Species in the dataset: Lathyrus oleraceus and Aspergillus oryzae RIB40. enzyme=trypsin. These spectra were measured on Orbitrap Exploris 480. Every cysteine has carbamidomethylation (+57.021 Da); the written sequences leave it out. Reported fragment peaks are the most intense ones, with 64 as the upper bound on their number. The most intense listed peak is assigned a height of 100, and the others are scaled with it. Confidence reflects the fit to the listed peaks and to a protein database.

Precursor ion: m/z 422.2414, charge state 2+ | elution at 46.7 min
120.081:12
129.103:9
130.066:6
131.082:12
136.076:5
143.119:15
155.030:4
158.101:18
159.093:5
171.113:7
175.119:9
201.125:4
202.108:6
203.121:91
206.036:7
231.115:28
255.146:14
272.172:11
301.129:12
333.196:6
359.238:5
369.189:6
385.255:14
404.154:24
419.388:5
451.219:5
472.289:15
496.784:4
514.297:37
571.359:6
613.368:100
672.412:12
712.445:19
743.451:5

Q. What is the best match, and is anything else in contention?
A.
1. MVVEIPR | high, 99%

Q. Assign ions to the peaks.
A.
175.119	y1
203.121	a2
231.115	b2
255.146	y2-NH3
272.172	y2
385.255	y3
514.297	y4
613.368	y5
712.445	y6

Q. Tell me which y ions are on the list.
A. y1, y2, y3, y4, y5 and y6.

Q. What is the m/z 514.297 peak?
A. m/z 514.297 is identified as y4, representing the last 4 residues (EIPR), charge 1+.

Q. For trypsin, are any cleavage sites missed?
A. Missed sites: 0.